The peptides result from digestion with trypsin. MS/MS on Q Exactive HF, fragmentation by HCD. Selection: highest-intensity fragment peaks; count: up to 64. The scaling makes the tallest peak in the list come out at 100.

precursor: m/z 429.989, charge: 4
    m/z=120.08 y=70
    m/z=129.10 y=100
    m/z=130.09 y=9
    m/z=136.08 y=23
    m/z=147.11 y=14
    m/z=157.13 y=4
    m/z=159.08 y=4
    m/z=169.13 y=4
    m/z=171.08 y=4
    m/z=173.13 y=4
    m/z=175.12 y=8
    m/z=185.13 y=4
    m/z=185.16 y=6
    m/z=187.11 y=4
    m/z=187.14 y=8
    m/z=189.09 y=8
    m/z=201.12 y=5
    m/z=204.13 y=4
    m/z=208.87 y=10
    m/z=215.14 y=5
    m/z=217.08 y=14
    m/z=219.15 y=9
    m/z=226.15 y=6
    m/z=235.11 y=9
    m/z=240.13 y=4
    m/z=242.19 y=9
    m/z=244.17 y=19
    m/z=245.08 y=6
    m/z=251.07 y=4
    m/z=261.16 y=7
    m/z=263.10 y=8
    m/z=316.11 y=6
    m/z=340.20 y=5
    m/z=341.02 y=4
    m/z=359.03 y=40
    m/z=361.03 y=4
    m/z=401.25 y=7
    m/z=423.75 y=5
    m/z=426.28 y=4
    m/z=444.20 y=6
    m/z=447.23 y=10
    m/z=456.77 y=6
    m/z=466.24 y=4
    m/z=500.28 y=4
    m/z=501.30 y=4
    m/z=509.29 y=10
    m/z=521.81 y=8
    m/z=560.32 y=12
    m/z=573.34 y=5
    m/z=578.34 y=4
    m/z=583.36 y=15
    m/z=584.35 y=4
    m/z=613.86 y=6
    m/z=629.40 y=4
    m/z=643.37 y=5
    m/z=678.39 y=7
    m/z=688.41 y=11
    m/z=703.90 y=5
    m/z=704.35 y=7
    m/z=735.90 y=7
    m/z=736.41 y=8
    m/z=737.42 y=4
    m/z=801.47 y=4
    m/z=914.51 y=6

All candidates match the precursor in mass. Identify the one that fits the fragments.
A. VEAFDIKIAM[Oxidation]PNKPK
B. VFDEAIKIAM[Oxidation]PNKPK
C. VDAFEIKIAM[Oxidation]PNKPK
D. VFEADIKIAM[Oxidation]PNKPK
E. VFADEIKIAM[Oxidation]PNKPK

Result: B, VFDEAIKIAM[Oxidation]PNKPK. Ion types: b and y; matched: 6 for A, 9 for B, 6 for C, 7 for D and 7 for E.

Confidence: confident
Annotated peaks: 120.08 -> imm(F) | 129.10 -> y1-H2O | 130.09 -> y1-NH3 | 147.11 -> y1 | 219.15 -> a2 | 226.15 -> y2-H2O | 244.17 -> y2 | 316.11 -> internal-DEA | 340.20 -> internal-PNK | 521.81 -> y9++ | 578.34 -> y10++ | 583.36 -> y5 | 613.86 -> y11++ | 678.39 -> y12++ | 703.90 -> y13-CH4SO++ | 735.90 -> y13++ | 736.41 -> y13++ isotope | 914.51 -> y8